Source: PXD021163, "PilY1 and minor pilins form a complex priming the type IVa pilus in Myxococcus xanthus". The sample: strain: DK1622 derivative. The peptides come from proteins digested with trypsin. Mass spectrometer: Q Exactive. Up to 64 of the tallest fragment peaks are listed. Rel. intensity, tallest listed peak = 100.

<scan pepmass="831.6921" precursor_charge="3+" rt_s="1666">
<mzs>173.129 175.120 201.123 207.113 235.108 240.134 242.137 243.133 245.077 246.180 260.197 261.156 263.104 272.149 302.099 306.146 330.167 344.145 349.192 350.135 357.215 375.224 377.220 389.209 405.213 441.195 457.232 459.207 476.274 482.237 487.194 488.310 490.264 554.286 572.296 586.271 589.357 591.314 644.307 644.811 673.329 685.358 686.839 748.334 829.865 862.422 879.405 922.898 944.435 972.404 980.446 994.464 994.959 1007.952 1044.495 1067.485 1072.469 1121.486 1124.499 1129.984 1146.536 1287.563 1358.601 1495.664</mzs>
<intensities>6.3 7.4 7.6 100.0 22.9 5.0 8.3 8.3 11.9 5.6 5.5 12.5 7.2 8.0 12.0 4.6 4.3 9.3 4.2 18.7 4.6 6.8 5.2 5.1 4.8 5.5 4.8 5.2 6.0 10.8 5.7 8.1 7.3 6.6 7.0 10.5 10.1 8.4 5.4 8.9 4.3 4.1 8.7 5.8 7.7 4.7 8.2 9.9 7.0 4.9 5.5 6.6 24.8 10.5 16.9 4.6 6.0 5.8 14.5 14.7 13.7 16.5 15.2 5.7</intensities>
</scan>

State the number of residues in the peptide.
23 amino acid residues.

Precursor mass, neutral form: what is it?
Subtract 1.00728 from the m/z and multiply the result by 3: 2492.054 Da.

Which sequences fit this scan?
1. SFDEGLADYHAYGSTC[Carbamidomethyl]QTTQGGK - 99%

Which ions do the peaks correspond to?
ion	m/z
y3	261.16
y5	490.26
y6	591.31
y8	879.41
y9	980.45
y10	1067.49
y11	1124.50
y12	1287.56
y13	1358.60
y14	1495.66
y14 2+	748.33
y15 2+	829.87
y17 2+	922.90
y19 2+	1007.95
y20 2+	1072.47
y21 2+	1129.98
b2	235.11
b3	350.14
a2	207.11
internal DE	245.08
internal FD	263.10
internal DEG	302.10
internal ADYH	487.19

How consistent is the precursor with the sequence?
The m/z should be 831.6923 in theory, so the error is -0.2 ppm.

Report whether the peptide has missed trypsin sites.
None were missed.

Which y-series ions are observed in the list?
y3, y5, y6, y8, y9, y10, y11, y12, y13, y14, y15, y17, y19, y20 and y21.